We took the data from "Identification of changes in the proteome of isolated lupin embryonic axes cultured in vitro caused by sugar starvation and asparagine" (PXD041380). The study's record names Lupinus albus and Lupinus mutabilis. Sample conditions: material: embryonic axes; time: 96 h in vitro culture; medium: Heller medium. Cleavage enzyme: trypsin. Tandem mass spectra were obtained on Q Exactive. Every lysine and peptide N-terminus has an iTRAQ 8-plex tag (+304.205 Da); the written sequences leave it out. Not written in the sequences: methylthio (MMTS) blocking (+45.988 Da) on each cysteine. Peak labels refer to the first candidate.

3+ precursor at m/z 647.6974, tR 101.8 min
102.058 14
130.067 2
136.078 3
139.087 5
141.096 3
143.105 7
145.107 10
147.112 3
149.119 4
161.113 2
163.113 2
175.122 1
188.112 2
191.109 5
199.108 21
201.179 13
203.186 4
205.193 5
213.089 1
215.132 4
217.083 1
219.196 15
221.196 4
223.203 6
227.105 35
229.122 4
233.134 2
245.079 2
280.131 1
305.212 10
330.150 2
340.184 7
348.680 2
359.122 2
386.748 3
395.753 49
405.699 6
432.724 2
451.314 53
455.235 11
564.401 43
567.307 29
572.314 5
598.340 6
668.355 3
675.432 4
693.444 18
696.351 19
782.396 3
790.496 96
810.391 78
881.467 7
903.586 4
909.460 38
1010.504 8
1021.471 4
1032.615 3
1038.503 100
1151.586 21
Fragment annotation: y1 +K at 451.314, y2 +I at 564.401, y3 +E at 693.444, y4 +P at 790.496, y4(2+) at 395.753, y5 +I at 903.586, y6 +E at 1032.615, b2 +FD at 567.307, b3 +E at 696.351, b4 +N at 810.391, b5 +V at 909.460, b6 +E at 1038.503, b7 +I at 1151.586, y3-18 at 675.432, y4-18(2+) at 386.748, b6-17 at 1021.471, a3 at 668.355, a4 at 782.396, a5 at 881.467, a6 at 1010.504, EIP internal at 340.184, DEN internal at 359.122, intact tag at 305.212
Rank 1: FDENVEIPEIK
Conf.: 99%
PTMs: only the fixed ones; Chemical formula: C74[13C]14H141N19[15N]2O27; Calculated monoisotopic mass: 1940.0716 Da; Precursor mass error: -0.6 ppm; Matched intensity: 74%; From protein: Enoyl reductase (ER) domain-containing protein (LLUT_LOCUS19, A0AAV1VPP2); Position in protein: 25-35; Residues whose order the peaks leave open: F1-D2